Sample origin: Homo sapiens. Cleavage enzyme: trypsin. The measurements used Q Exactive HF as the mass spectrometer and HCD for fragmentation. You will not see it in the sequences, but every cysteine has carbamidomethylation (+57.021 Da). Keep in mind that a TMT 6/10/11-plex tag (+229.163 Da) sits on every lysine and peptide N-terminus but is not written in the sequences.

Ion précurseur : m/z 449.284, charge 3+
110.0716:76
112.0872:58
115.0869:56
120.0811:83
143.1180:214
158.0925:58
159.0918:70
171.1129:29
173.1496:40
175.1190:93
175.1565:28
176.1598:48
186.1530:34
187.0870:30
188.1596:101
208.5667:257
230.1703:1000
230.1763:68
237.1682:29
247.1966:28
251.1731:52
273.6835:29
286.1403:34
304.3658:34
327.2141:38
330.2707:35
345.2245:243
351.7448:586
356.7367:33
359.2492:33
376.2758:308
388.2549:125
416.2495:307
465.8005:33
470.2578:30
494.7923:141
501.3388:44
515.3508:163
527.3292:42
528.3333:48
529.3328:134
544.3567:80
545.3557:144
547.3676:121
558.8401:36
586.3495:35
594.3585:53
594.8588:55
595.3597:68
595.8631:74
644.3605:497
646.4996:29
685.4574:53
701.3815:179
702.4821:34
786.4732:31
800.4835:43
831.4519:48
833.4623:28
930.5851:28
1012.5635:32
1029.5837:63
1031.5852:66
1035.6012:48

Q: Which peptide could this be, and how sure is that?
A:
1) WLDGIRK (high)

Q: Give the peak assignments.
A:
230.1703  whole tag
351.7448  y4 2+
644.3605  b3
376.2758  y1
416.2495  b1
701.3815  b4
515.3508  y2-NH3
529.3328  b2
388.2549  a1
159.0918  immonium W
112.0872  immonium R-NH3
685.4574  y4-NH3
501.3388  a2
800.4835  y5-NH3
327.2141  internal-GIR
286.1403  internal-LDG
702.4821  y4
465.8005  y6 2+
359.2492  y1-NH3
930.5851  y6

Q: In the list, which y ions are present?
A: y1, y4 and y6.

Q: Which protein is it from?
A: Cytochrome b-c1 complex subunit 7 (UQCRB, P14927), residues 13 to 19.

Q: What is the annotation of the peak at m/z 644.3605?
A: It is b3 at m/z 644.3605: the first 3 residues (WLD), charge 1+.